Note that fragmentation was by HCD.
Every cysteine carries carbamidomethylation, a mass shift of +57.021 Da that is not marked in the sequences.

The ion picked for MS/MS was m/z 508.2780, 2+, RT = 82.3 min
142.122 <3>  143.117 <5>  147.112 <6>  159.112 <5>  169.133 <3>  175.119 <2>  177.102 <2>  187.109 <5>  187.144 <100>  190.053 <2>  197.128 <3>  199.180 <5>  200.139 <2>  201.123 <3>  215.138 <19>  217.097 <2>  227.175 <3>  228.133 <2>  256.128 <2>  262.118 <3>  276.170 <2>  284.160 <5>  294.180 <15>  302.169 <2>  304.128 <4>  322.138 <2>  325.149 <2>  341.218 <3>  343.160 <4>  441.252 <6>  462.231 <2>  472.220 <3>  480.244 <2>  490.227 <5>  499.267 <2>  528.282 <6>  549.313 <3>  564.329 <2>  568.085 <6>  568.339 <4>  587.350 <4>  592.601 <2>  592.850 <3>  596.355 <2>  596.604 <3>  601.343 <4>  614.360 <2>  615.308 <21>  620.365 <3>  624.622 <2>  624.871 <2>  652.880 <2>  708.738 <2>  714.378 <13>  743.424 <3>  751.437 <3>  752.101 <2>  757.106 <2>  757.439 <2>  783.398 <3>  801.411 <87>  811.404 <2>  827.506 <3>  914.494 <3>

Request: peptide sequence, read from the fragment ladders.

Precursor m/z 508.2780 at 2+ works out to 1014.541 Da neutral mass.

y ladder from the C-terminus, baseline water + proton = 19.018:
y1 147.112: +128.094 = K
y2 294.180: +147.068 = F
y3 441.252: +147.072 = F
y4 528.282: +87.030 = S
y5 615.308: +87.026 = S
y6 714.378: +99.070 = V
y7 801.411: +87.033 = S
y8 914.494: +113.083 = L/I
Delta mass, final y ion to intact peptide (MH+): 101.05 = T

b series read N-terminus first; origin at a proton (1.007):
b2 215.138: +214.131 = maybe L/I + T; order not shown
b3 302.169: +87.031 = S

The matched peptide reads TLSVSSFFK and has a calculated mass of 1014.539 Da. The masses do not tell L from I, so that choice is not read from the ladders.

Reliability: 99%
Ion assignments: y1 (147.112), int SV-28 (159.112), int SV (187.109), a2 (187.144), b2-18 (197.128), int LS (201.123), b2 (215.138), y4-17(2+) (256.128), y2-18 (276.170), b3-18 (284.160), y2 (294.180), b3 (302.169), int SSF-18 (304.128), int SSF (322.138), y3 (441.252), precursor-18(2+) (499.267), y4 (528.282), y5 (615.308), y6 (714.378), y7-18 (783.398), y7 (801.411), y8 (914.494)